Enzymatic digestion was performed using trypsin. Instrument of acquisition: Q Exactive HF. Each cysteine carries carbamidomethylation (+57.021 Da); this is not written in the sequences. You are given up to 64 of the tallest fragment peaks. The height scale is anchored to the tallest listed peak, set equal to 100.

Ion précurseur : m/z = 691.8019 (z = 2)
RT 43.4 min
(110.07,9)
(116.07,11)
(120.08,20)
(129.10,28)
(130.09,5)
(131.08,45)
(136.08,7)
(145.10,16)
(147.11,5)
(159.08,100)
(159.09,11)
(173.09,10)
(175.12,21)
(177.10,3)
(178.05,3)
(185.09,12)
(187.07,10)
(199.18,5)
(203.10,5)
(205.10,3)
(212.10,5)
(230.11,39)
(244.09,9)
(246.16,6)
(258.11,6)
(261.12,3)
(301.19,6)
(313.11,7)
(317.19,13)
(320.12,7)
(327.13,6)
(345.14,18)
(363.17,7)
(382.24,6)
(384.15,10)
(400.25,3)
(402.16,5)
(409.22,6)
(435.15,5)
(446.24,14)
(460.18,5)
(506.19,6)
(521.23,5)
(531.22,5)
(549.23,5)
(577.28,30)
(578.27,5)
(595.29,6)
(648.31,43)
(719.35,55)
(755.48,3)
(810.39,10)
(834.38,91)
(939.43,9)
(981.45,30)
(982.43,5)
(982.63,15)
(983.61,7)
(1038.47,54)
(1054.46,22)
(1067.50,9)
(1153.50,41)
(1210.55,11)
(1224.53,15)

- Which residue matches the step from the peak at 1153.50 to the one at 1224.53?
  A gap of 71.03 fits alanine (A), residue mass 71.04.

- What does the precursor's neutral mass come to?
  Taking the proton mass 1.00728 off the m/z and then multiplying by 2 gives 1381.589 Da.

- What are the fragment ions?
  175.12,y1
246.16,y2
317.19,y3
446.24,y4
577.28,y5
648.31,y6
719.35,y7
834.38,y8
981.45,y9
1038.47,y10
1153.50,y11
1224.53,y12
159.08,b2
230.11,b3
345.14,b4
402.16,b5
549.23,b6
212.10,b3-H2O
327.13,b4-H2O
384.15,b5-H2O
531.22,b6-H2O
131.08,a2
521.23,a6
177.10,internal GF-CO
187.07,internal AD
205.10,internal GF
244.09,internal ADG
258.11,internal AAD
320.12,internal DGF
435.15,internal DGFD
120.08,F immonium

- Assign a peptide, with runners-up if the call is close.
  SAADGFDAAMEAAR
Certainty: 99%